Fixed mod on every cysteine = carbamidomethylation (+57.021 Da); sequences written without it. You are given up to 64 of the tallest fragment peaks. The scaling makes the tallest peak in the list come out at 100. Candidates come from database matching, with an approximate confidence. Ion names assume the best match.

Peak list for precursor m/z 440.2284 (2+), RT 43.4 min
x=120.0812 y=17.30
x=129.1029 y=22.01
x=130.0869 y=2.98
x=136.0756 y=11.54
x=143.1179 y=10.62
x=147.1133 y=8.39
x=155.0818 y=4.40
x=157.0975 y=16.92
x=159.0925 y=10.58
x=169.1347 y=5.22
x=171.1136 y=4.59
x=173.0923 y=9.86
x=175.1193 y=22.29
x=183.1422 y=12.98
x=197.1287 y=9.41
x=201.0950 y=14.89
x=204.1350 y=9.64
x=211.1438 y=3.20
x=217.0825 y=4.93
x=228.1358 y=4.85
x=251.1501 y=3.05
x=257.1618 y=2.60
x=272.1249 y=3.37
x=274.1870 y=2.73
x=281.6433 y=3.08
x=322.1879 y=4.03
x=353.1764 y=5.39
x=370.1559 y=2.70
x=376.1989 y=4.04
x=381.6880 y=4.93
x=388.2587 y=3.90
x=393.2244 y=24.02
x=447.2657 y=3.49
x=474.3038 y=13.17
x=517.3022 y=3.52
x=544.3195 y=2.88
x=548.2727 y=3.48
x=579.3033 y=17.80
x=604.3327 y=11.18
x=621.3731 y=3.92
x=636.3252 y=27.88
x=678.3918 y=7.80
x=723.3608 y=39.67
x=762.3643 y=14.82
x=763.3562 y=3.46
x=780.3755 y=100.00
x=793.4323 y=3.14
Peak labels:
175.1193,y1 +R
322.1879,y2 +F
393.2244,y3 +A
579.3033,y4 +W
636.3252,y5 +G
723.3608,y6 +S
780.3755,y7 +G
157.0975,b2 +VG
376.1989,y3-NH3
281.6433,y4-NH3(2+)
353.1764,y6-H2O(2+)
762.3643,y7-H2O
763.3562,y7-NH3
381.6880,y7-H2O(2+)
129.1029,a2
120.0812,imm F
159.0925,imm W
Putative peptide: VGSGWAFR
Assignment confidence: 99%
Precursor mass error: +2.7 ppm
Share of listed intensity explained: 64%
Bonds covered: 7 of 7
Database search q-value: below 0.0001
From protein: Segregation and condensation protein B (BruAb1_0893, Q57DM6)
Position in protein: 83-90
Taxon: Brucella abortus
Precursor neutral mass: 878.442 Da

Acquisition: The sample analysed here came from Brucella abortus. Recorded for this sample: strain: 104-M; material: cells. Proteolysis was carried out with trypsin. Instrument for these spectra: Q Exactive.